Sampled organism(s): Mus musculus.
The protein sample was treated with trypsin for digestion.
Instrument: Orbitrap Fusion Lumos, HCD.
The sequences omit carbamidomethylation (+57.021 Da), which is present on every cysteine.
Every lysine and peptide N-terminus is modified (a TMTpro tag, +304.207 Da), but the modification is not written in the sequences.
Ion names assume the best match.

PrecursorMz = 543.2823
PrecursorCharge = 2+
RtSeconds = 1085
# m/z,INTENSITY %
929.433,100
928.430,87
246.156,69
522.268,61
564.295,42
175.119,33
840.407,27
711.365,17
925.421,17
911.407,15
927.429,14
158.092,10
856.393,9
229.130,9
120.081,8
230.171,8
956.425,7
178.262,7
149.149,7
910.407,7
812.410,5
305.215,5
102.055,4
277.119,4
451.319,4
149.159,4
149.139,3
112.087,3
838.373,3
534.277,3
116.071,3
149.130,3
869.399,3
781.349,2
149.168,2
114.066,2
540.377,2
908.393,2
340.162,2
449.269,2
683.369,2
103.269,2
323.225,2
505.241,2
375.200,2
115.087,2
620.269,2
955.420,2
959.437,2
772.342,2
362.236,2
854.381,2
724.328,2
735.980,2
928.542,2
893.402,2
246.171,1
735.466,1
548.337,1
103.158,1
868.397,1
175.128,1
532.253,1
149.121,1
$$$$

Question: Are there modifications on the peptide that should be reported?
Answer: None to report.

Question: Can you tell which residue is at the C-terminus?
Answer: Arginine (R)

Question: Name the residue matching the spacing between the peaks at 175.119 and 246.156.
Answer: For a gap of 71.037, the match is alanine (A), with residue mass 71.037.

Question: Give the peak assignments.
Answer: 175.119: y1 +R, 246.156: y2 +A, 375.200: y3 +E, 522.268: y4 +F, 724.328: y6 +SD, 362.236: b1 +G, 449.269: b2 +S, 564.295: b3 +D, 711.365: b4 +F, 840.407: b5 +E, 158.092: y1-NH3, 229.130: y2-NH3, 505.241: y4-NH3, 620.269: y5-NH3, 683.369: a4, 812.410: a5, 534.277: precursor-H2O(2+), 277.119: internal FE, 102.055: Imm-E, 112.087: Imm-R-NH3, 120.081: Imm-F, 305.215: whole tag

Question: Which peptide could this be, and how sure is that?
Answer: GSDFEAR (prob. 0.99)

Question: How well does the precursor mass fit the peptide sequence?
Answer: From the calculated m/z, 543.2810, an error of +2.5 ppm follows.

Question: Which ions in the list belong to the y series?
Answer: y1, y2, y3, y4 and y6.